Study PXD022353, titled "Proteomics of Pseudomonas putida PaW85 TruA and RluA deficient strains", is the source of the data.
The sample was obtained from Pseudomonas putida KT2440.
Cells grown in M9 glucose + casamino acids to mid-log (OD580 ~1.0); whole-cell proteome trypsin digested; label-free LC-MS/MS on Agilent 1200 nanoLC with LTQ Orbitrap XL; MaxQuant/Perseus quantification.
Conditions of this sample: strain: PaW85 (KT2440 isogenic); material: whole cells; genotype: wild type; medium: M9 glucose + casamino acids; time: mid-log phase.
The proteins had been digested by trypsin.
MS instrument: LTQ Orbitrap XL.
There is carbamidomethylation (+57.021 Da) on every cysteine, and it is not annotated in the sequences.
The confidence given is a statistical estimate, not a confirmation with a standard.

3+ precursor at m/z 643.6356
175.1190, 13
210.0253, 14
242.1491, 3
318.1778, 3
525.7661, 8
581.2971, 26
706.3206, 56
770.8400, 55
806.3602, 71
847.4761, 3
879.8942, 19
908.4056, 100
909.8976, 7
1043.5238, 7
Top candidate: IGFAEGEVNRCDTFSAR
Est. probability: 0.90
Alternatives: none found
Formula: C81H125N25O28S | Calculated monoisotopic mass: 1927.8847 Da | Intensity explained: 89% | Source protein: Zinc metalloprotease (ypfJ, Q88E11) | Organism: Pseudomonas putida | Measured neutral mass: 1927.885 Da
Marked peaks: 175.1190 = y_1 | 318.1778 = b_3 | 581.2971 = y_5 | 706.3206 = y_12^2 | 770.8400 = y_13^2 | 806.3602 = y_14^2 | 879.8942 = y_15^2 | 908.4056 = y_16^2